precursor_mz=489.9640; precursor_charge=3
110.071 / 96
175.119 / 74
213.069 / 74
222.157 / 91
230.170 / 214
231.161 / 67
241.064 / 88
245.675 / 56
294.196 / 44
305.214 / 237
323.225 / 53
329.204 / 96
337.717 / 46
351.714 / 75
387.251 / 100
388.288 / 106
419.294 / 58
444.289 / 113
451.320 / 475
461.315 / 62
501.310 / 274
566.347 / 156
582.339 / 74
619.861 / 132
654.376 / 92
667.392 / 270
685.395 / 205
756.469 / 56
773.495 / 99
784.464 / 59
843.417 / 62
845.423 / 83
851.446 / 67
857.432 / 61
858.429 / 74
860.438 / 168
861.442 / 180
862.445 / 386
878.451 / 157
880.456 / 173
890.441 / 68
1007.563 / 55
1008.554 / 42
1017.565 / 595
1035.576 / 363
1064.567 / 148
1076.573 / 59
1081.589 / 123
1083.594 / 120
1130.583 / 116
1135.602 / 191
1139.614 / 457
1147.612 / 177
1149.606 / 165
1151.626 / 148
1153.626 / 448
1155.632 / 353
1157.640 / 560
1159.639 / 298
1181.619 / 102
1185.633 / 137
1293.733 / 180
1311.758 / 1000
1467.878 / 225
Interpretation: [+304.2071]-RGPSVTDK[+304.2071] 0.99
Mods: a TMTpro tag on the N-terminus and a TMTpro tag on K8
Molecular formula: C51[13C]14H112N14[15N]4O19
Precursor error: -0.0 ppm
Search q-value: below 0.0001
Source protein: Peptidyl-prolyl cis-trans isomerase C (Ppic, P30412)
Location: 32-39
Protein's organism: Mus musculus
Precursor neutral mass: 1466.870 Da
Ions assigned:
110.071 / 96 ?
175.119 / 74 ?
213.069 / 74 ?
222.157 / 91 ?
230.170 / 214 ?
231.161 / 67 b1++
241.064 / 88 ?
245.675 / 56 ?
294.196 / 44 ?
305.214 / 237 tag ion
323.225 / 53 ?
329.204 / 96 ?
337.717 / 46 ?
351.714 / 75 b4++
387.251 / 100 ?
388.288 / 106 ?
419.294 / 58 ?
444.289 / 113 ?
451.320 / 475 y1
461.315 / 62 b1
501.310 / 274 b2-NH3
566.347 / 156 y2
582.339 / 74 ?
619.861 / 132 ?
654.376 / 92 ?
667.392 / 270 y3
685.395 / 205 b4-NH3
756.469 / 56 ?
773.495 / 99 ?
784.464 / 59 b5-NH3
843.417 / 62 ?
845.423 / 83 ?
851.446 / 67 ?
857.432 / 61 ?
858.429 / 74 ?
860.438 / 168 ?
861.442 / 180 ?
862.445 / 386 ?
878.451 / 157 ?
880.456 / 173 ?
890.441 / 68 ?
1007.563 / 55 y7
1008.554 / 42 ?
1017.565 / 595 b7
1035.576 / 363 ?
1064.567 / 148 ?
1076.573 / 59 ?
1081.589 / 123 ?
1083.594 / 120 ?
1130.583 / 116 ?
1135.602 / 191 ?
1139.614 / 457 ?
1147.612 / 177 ?
1149.606 / 165 ?
1151.626 / 148 ?
1153.626 / 448 ?
1155.632 / 353 ?
1157.640 / 560 ?
1159.639 / 298 ?
1181.619 / 102 ?
1185.633 / 137 ?
1293.733 / 180 ?
1311.758 / 1000 ?
1467.878 / 225 p

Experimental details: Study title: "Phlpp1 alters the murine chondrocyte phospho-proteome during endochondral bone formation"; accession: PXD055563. organism=Mus musculus. Experimental condition: material: chondrocytes; extract: total protein (unenriched); fraction: 06. Cleaved with trypsin. Which instrument? Orbitrap Fusion Lumos.